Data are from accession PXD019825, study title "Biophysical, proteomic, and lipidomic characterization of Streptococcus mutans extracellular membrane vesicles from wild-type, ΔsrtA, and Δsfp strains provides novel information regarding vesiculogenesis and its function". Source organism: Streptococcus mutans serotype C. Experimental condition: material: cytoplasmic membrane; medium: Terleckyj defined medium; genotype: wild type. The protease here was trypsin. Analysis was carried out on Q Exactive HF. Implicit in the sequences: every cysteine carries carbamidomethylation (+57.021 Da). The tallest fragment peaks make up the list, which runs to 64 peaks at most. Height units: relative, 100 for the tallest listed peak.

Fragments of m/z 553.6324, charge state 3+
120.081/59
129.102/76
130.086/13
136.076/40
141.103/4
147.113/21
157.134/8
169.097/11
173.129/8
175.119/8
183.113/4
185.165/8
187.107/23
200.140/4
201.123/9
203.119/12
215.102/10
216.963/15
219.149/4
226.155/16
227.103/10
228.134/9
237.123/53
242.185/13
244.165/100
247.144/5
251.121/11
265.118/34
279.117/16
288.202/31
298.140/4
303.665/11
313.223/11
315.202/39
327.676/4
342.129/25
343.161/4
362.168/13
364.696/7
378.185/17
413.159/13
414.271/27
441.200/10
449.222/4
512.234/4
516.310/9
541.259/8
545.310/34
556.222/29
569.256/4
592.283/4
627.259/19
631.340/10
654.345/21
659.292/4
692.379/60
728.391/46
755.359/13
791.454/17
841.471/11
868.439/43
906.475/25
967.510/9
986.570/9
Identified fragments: {"120.081": "imm. F", "129.102": "y1-18", "130.086": "y1-17", "141.103": "int. AP-28", "147.113": "y1", "169.097": "int. AP", "187.107": "int. DV-28", "200.140": "int. KA", "215.102": "int. DV", "219.149": "int. VF-28", "226.155": "y2-18", "227.103": "int. PE", "242.185": "b2", "244.165": "y2", "247.144": "int. VF", "251.121": "int. FM-28", "279.117": "int. FM", "298.140": "int. APE", "313.223": "b3", "315.202": "y3", "327.676": "b6^2+", "342.129": "int. PED", "362.168": "int. DVF", "378.185": "int. VFM", "414.271": "y4", "441.200": "int. PEDV", "449.222": "int. FMVA", "545.310": "y5", "556.222": "int. PEDVD", "654.345": "b6", "692.379": "y6", "791.454": "y7", "868.439": "b8", "906.475": "y8", "967.510": "b9"}
Peptide: IKAPEDVDVFMVAPK
Probability: 99%
Next best: nothing close
Calculated mass: 1657.8749 Da
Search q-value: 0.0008
Protein match: Ketol-acid reductoisomerase (NADP(+)) (ilvC, Q8DW43)
Location: 117-131
Organism: Streptococcus mutans
Stretches of unproven order: I1-K2, P4-D6